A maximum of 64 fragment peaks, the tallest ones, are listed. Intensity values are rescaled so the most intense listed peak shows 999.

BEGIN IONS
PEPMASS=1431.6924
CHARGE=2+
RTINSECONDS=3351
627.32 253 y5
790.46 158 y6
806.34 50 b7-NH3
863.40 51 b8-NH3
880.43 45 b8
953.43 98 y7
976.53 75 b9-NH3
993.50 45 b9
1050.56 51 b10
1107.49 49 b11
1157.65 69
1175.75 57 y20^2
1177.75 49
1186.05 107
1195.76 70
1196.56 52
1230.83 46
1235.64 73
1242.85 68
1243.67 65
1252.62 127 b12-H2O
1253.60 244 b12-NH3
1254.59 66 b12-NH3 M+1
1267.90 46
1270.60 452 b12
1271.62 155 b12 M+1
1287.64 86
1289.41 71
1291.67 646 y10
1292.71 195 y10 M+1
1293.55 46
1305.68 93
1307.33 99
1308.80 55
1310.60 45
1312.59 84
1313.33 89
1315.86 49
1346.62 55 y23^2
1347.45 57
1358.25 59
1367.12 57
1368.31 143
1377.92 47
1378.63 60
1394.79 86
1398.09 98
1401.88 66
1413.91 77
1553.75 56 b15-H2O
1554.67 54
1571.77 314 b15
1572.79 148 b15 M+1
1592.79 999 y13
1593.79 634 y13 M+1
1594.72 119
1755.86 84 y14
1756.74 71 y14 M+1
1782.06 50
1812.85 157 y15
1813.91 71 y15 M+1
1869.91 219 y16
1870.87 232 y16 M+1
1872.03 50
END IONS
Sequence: IGNVEYFGLGGYPGFPLQYYPYYGK (99%)
Modified residues: none
Chemical formula: C142H188N28O36
Monoisotopic mass: 2861.3741 Da
Mass error: -1.3 ppm
Bond coverage: 11 of 24
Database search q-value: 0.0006
Measured neutral mass: 2861.370 Da

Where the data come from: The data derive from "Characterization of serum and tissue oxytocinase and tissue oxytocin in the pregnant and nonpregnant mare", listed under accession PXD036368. The sample material stems from Equus caballus. The proteins were cleaved with trypsin. Measured on Orbitrap Fusion. Low-resolution MS/MS; allow 0.5 m/z on fragment masses.